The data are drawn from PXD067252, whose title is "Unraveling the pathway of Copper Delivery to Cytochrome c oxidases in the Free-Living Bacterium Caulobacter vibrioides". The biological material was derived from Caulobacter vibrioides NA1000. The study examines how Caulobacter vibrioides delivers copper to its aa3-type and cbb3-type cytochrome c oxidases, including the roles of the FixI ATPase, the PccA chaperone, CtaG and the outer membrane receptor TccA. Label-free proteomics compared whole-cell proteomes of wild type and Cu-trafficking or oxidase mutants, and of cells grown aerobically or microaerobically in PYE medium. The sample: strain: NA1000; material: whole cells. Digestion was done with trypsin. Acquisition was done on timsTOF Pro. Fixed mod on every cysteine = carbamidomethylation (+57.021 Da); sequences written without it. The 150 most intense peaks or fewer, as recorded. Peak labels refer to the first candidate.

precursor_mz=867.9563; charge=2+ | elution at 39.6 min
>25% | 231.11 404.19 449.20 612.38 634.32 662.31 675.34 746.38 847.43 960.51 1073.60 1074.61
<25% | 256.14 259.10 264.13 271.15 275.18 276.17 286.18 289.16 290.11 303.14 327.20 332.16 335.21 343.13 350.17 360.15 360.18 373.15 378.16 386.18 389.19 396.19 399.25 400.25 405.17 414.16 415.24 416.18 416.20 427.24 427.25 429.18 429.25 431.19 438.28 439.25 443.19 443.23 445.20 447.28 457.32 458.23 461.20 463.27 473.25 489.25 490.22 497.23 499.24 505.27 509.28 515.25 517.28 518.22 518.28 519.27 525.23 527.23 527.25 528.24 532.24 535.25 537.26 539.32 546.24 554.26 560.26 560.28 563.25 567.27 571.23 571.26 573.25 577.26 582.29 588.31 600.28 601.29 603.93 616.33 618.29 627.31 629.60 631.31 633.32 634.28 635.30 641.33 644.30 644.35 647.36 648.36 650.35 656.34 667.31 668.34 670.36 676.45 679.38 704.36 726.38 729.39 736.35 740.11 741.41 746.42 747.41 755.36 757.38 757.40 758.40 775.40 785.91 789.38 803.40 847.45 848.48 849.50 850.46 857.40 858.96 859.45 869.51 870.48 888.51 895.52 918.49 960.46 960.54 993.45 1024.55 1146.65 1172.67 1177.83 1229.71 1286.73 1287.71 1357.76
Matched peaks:
* 289.16 = y3 +GGR
* 404.19 = y4 +D
* 588.31 = y6 +AI
* 675.34 = y7 +S
* 746.38 = y8 +A
* 847.43 = y9 +T
* 960.51 = y10 +L
* 1073.60 = y11 +L
* 1172.67 = y12 +V
* 679.38 = y15++ +AGG
* 378.16 = b3 +FTE
* 449.20 = b4 +A
* 563.25 = b6 +GG
* 662.31 = b7 +V
* 775.40 = b8 +L
* 271.15 = y3-H2O
* 386.18 = y4-H2O
* 785.91 = y17-NH3++
* 231.11 = b2-H2O
* 360.15 = b3-H2O
* 431.19 = b4-H2O
* 644.30 = b7-H2O
* 870.48 = b9-H2O
* 350.17 = a3
* 535.25 = a6
* 634.32 = a7
* 286.18 = internal-LTA
* 327.20 = internal-GGVL
Top candidate: FTEAGGVLLTASAIDGGR (0.99)
Modifications: none
Calculated mass: 1733.8948 Da
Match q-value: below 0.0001